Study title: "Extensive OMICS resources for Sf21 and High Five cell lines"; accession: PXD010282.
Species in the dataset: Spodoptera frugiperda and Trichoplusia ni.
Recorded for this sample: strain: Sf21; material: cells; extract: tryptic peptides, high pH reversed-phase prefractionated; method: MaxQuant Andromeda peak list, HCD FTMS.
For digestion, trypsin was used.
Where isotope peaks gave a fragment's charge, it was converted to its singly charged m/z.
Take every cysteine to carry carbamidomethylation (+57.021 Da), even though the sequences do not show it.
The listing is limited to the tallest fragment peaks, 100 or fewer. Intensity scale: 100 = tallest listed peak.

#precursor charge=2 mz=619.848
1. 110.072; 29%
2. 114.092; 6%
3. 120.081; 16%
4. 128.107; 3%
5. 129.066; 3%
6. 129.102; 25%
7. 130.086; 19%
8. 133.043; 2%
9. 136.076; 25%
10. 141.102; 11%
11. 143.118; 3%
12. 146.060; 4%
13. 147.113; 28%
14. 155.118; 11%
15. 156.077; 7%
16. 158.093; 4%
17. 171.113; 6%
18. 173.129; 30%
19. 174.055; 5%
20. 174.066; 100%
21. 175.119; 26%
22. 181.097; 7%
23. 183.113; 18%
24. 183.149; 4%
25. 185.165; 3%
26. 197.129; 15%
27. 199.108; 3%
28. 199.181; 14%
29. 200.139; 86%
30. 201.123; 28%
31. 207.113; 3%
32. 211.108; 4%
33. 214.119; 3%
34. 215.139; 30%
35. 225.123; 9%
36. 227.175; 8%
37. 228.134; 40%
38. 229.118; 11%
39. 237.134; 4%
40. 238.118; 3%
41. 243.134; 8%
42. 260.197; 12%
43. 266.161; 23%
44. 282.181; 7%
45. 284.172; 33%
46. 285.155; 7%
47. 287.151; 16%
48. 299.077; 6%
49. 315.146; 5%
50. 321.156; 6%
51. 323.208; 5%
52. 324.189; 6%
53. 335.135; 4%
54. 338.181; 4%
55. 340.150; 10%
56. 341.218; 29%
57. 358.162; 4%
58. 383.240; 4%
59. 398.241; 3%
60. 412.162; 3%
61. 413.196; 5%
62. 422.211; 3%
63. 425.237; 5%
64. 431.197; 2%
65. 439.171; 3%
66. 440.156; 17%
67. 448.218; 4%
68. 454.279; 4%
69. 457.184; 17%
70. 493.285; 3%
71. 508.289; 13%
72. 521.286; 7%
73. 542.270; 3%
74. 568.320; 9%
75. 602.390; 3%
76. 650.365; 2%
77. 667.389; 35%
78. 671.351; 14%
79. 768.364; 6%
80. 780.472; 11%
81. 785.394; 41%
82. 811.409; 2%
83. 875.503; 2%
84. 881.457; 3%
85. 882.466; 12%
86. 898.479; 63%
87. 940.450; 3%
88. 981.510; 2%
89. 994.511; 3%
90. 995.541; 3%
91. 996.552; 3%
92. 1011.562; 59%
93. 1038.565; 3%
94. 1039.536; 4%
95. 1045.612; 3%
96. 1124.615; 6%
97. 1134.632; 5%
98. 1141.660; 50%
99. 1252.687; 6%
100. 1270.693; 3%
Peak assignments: 136.08 -> immonium Y | 158.09 -> y1-NH3 | 175.12 -> y1 | 200.14 -> a2 | 211.11 -> b2-NH3 | 228.13 -> b2 | 321.16 -> y2-NH3 | 323.21 -> b3-H2O | 324.19 -> b3-NH3 | 335.14 -> int(NYG) | 338.18 -> y2 | 341.22 -> b3 | 448.22 -> int(LNYG) | 508.29 -> y4 | 671.35 -> y5 | 768.36 -> y6-NH3 | 785.39 -> y6 | 881.46 -> y7-NH3 | 898.48 -> y7 | 1011.56 -> y8
Possible identities:
1) NLLLNYGLYR | 99%
PTMs: none
Calculated mass: 1237.6819 Da
Matched intensity: 34%
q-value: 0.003
Observed mass: 1237.681 Da
Stretches of unproven order: N1-L2, G7-L8